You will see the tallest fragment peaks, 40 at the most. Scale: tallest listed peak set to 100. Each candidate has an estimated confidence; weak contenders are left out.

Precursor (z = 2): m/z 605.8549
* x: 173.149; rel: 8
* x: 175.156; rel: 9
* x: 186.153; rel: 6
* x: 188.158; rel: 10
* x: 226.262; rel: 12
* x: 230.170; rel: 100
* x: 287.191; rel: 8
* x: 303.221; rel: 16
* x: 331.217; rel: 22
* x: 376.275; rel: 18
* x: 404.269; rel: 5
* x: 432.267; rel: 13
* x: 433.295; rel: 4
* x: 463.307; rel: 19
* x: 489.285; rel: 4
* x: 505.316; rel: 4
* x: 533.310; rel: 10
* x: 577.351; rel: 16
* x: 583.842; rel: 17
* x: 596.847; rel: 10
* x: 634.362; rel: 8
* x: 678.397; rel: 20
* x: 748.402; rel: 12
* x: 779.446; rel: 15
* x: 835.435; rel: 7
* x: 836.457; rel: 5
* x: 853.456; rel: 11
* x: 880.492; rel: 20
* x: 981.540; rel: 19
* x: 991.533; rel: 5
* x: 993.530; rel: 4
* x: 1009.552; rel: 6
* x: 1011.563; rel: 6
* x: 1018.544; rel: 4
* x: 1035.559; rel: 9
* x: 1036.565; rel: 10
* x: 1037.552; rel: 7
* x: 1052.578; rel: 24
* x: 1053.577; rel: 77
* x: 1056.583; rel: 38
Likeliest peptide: (tmt)-TTTTNSK(tmt) (very strong, 99%)
Theoretical neutral mass: 1209.6971 Da
Intensity explained: 51%
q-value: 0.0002
Protein's organism: Homo sapiens
Stretches of unproven order: none
Peak assignments: 376.275 = y1 +K(tmt), 463.307 = y2 +S, 577.351 = y3 +N, 678.397 = y4 +T, 779.446 = y5 +T, 880.492 = y6 +T, 331.217 = b1 +(tmt)-T, 432.267 = b2 +T, 533.310 = b3 +T, 634.362 = b4 +T, 748.402 = b5 +N, 835.435 = b6 +S, 303.221 = a1, 404.269 = a2, 505.316 = a3, 596.847 = prec-H2O++, 230.170 = whole tag

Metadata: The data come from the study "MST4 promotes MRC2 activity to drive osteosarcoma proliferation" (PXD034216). Sample: Homo sapiens. The sample: strain: SaOS-2; material: osteosarcoma cells; tmt mix: MST4 overexpression and empty vector control, three replicates each. For digestion, trypsin was used. Instrument: Orbitrap Fusion; fragmentation: HCD.